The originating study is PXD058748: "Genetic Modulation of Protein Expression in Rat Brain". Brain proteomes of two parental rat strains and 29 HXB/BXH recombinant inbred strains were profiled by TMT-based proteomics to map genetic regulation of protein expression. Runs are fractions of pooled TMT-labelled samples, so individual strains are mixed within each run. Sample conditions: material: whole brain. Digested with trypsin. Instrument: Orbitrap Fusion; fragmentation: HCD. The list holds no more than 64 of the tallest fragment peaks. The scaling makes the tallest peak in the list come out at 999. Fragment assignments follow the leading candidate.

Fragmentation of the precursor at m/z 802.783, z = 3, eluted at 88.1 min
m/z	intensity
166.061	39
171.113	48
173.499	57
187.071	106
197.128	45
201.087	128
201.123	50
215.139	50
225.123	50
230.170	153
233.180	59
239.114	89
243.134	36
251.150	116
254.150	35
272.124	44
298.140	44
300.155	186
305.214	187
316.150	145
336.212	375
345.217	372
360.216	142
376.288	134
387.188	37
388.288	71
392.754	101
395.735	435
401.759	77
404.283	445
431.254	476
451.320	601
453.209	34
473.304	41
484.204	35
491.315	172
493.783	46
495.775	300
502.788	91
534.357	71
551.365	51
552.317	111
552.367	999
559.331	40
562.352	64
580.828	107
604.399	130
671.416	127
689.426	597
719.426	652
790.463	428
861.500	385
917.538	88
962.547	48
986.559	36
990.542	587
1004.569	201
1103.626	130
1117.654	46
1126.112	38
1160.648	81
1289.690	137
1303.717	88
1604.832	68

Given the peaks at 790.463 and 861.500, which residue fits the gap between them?
With a residue mass of 71.037, alanine (A) matches the gap of 71.037.

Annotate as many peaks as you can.
mz,ion
451.320,y1
552.367,y2
689.426,y3
345.217,y3++
401.759,y4++
917.538,y5
1004.569,y6
502.788,y6++
1117.654,y7
559.331,y7++
1303.717,y9
404.283,b1
491.315,b2
604.399,b3
719.426,b4
790.463,b5
861.500,b6
990.542,b7
1103.626,b8
1160.648,b9
1289.690,b10
1604.832,b13
534.357,y2-H2O
671.416,y3-H2O
336.212,y3-H2O++
392.754,y4-H2O++
986.559,y6-H2O
493.783,y6-H2O++
473.304,b2-H2O
376.288,a1
962.547,a7
171.113,int(LG)
187.071,int(DA)
201.087,int(AE)
201.123,int(SL)
215.139,int(EL-CO)
225.123,int(EL-H2O)
239.114,int(HT)
243.134,int(EL)
251.150,int(IH)
272.124,int(AAE)
298.140,int(SLD-H2O)
300.155,int(LDA)
316.150,int(SLD)
387.188,int(SLDA)
453.209,int(SDIH)
305.214,tag ion

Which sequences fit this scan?
(+304.21)-VSLDAAELGEISDIHTK(+304.21)
P(correct): 99%

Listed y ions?
y1, y2, y3, y4, y5, y6, y7 and y9.